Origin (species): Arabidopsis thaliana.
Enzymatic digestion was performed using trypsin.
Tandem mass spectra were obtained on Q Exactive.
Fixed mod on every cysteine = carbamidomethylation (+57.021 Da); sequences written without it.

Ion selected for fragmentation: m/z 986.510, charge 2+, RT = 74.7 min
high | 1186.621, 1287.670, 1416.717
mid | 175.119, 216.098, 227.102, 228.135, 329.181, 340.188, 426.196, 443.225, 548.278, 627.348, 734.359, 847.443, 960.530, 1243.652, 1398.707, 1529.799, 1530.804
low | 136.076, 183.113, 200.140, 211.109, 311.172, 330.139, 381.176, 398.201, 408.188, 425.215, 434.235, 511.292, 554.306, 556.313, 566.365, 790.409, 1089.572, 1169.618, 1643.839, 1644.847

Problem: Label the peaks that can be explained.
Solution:
175.119 y1 +R
434.235 y4 +SAT
548.278 y5 +N
734.359 y6 +W
847.443 y7 +I
960.530 y8 +I
1089.572 y9 +E
1186.621 y10 +P
1287.670 y11 +T
1416.717 y12 +E
1529.799 y13 +L
1643.839 y14 +N
228.135 b2 +LN
329.181 b3 +T
443.225 b4 +N
556.313 b5 +L
1398.707 y12-H2O
211.109 b2-NH3
311.172 b3-H2O
425.215 b4-H2O
426.196 b4-NH3
200.140 a2
216.098 int(NT)
227.102 int(PE)
330.139 int(NTN)
340.188 int(PEI)
1530.804 y13 13C
1644.847 y14 13C

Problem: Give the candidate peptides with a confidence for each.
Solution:
1. LNTNLETPEIIWNSATR 99%

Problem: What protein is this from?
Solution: DnaJ homolog subfamily C GRV2 (GRV2, F4IVL6), residues 1857 to 1873 (shared; other genes: 4).

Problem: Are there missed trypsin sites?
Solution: There are none.

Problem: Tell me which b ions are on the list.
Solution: b2, b3, b4 and b5.

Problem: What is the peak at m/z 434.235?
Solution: The m/z 434.235 peak is y4, meaning the last 4 residues (SATR), charge 1+.